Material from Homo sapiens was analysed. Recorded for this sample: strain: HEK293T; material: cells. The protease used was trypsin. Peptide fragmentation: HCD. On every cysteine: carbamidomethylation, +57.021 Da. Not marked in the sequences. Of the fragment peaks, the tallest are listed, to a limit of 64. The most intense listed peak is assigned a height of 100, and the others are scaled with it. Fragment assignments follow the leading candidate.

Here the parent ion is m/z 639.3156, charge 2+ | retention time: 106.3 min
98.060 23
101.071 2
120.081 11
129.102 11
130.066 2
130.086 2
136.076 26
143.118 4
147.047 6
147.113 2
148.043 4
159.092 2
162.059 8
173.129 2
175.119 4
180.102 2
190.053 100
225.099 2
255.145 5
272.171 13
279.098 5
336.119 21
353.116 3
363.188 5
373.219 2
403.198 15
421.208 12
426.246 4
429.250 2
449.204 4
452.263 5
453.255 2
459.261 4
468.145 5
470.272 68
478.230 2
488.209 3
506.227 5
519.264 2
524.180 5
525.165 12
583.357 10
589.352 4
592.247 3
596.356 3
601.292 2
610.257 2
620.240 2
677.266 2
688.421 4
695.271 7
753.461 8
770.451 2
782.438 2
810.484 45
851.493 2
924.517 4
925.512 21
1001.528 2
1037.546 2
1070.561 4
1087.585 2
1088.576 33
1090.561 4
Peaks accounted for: 175.119 is y1 +R | 272.171 is y2 +P | 373.219 is y3 +T | 470.272 is y4 +P | 583.357 is y5 +L | 753.461 is y7 +IG | 810.484 is y8 +G | 924.517 is y9 +N | 1087.585 is y10 +Y | 468.145 is b3 +[Carbamyl]-M[Oxidation]YN | 695.271 is b6 +GIG | 255.145 is y2-NH3 | 452.263 is y4-H2O | 1070.561 is y10-NH3 | 620.240 is b5-H2O | 677.266 is b6-H2O | 136.076 is immonium Y
First choice: [Carbamyl]-M[Oxidation]YNGIGLPTPR [probable]
Chemical formula: C55H88N16O17S
Calculated monoisotopic mass: 1276.6234 Da
Error: -5.3 ppm
Matched intensity: 36%
Backbone bonds with an ion: 9 of 10
From protein: Serine/arginine repetitive matrix protein 2 (SRRM2, Q9UQ35)
Location: 1-11
Species: Homo sapiens
Observed mass: 1276.617 Da
Order taken from the database: I5-G6
Probably mixed in: GQKCEFQDAYVLLSEK, 3+, precursor 638.98. Ions: 147.113 is y1 | 363.188 is y3 | 589.352 is y5 | 688.421 is y6 | 1037.546 is y9